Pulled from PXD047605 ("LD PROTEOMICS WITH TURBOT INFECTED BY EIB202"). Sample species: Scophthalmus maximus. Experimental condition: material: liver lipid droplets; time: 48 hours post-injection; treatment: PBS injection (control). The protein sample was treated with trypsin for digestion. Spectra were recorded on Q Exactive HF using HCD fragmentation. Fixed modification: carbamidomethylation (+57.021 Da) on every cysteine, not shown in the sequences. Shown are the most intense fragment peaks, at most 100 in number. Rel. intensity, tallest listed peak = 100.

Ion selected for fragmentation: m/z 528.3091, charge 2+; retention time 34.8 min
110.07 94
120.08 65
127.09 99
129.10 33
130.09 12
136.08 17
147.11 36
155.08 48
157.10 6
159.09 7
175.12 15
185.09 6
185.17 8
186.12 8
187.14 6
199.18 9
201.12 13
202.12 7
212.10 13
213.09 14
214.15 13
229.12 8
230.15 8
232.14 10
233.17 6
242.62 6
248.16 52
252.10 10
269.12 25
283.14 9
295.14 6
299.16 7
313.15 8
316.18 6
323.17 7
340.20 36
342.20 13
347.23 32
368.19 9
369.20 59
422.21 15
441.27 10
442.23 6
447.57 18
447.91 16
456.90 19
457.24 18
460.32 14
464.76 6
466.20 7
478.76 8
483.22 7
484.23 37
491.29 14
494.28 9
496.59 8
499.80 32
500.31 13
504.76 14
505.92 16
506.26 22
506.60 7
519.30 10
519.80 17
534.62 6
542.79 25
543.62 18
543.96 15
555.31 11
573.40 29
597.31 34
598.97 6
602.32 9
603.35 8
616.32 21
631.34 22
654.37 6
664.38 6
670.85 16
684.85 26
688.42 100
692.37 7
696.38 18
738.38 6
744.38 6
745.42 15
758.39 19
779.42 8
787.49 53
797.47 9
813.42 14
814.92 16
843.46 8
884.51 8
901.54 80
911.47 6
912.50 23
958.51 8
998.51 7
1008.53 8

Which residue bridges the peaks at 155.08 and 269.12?
The gap equals 114.04 and corresponds to asparagine (N), which has a residue mass of 114.04.

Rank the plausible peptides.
{"GPNVDLLVTK": "99%"}

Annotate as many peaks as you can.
{"688.42": "y6", "127.09": "a2", "901.54": "y8", "787.49": "y7", "248.16": "y2", "155.08": "b2", "340.20": "a4", "147.11": "y1", "129.10": "y1-H2O", "347.23": "y3", "499.80": "y9++", "573.40": "y5", "269.12": "b3", "519.80": "precursor-NH3++", "460.32": "y4", "491.29": "y9-NH3++", "342.20": "internal DLL", "130.09": "y1-NH3", "441.27": "internal VDLL", "252.10": "b3-NH3", "519.30": "precursor-H2O++", "368.19": "b4", "884.51": "y8-NH3", "230.15": "y2-H2O", "483.22": "b5", "466.20": "b5-NH3", "442.23": "internal NVDL"}
Likely interfering peptide: RHVTHPDIQFHFLPSQVIDHGR, charge 5, m/z 528.08; its peaks: y1 175.12, y2 232.14, y3 369.20, y4 484.23, b4 494.28, y5 597.31, b5 631.34, y6 696.38, y8 911.47, y9 1008.53